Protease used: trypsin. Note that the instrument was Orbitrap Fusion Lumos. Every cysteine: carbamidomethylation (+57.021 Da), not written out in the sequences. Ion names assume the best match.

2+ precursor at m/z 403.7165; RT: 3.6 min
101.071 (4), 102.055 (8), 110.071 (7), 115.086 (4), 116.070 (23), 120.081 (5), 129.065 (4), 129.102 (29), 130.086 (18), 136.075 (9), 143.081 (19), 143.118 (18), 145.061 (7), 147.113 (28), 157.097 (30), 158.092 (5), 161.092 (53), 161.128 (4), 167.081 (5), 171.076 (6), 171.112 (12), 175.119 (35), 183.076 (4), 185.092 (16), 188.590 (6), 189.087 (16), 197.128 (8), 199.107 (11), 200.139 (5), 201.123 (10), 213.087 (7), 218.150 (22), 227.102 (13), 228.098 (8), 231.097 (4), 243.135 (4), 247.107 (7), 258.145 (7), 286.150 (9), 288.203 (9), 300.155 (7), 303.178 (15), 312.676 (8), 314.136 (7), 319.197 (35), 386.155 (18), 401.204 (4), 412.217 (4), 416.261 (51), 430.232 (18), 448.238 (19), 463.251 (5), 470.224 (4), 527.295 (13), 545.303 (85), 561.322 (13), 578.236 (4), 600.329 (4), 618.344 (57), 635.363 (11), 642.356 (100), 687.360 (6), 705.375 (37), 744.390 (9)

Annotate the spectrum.
y1 +K = 147.113, y2 +A = 218.150, y3 +T = 319.197, y4 +E = 448.238, y5 +L = 561.322, y6 +G = 618.344, y7 +S = 705.375, b2 +TS = 189.087, y1-H2O = 129.102, y1-NH3 = 130.086, y2-H2O = 200.139, y2-NH3 = 201.123, y4-H2O = 430.232, y6-H2O = 600.329, y7-H2O = 687.360, b2-H2O = 171.076, b3-H2O = 228.098, b5-H2O = 470.224, a2 = 161.092, SGL internal = 258.145, GLE internal = 300.155, GLET internal = 401.204, imm. E = 102.055

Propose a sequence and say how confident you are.
TSGLETAK
Estimated confidence: very strong
Other contenders: none close

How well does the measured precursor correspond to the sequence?
The calculated m/z comes out at 403.7164, for an error of +0.4 ppm.

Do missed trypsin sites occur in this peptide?
None.

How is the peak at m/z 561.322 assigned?
Assignment for m/z 561.322: y5, i.e. the last 5 residues (LETAK), charge 1+.